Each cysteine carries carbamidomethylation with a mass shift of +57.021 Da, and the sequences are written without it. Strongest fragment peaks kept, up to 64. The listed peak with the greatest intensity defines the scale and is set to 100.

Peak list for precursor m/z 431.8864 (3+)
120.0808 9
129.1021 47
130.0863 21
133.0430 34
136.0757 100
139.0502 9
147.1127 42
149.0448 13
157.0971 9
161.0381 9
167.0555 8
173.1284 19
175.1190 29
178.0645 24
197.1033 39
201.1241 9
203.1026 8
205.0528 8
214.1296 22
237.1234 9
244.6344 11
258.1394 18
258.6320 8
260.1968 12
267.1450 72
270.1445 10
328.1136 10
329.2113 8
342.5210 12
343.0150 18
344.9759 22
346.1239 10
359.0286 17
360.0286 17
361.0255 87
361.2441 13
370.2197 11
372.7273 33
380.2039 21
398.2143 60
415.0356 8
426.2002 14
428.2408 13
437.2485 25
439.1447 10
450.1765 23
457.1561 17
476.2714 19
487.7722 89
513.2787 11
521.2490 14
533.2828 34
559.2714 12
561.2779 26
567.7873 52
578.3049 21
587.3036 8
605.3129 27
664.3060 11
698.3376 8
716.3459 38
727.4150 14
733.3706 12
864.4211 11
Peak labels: 147.1127 (y1); 260.1968 (y2); 361.2441 (y3); 476.2714 (y4); 605.3129 (y5); 733.3706 (y6); 214.1296 (b2); 398.2143 (b4); 561.2779 (b5); 129.1021 (y1-H2O); 130.0863 (y1-NH3); 587.3036 (y5-H2O); 716.3459 (y6-NH3); 197.1033 (b2-NH3); 380.2039 (b4-H2O); 370.2197 (a4); 533.2828 (a5); 328.1136 (int. EDT-H2O); 346.1239 (int. EDT); 136.0757 (Imm-Y)
Call: GRPSYQEDTIK (99%)
Modifications: none
Elemental formula: C55H88N16O20
Matched intensity: 39%
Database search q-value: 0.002
Precursor neutral mass: 1292.637 Da

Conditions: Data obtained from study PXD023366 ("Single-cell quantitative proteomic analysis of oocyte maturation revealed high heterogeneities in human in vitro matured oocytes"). Species of origin: Homo sapiens. Experimental condition: material: oocyte (single cell); time: germinal vesicle stage; treatment: none (immature). Protein digestion was performed with trypsin. Instrument = Q Exactive HF; fragmentation = HCD.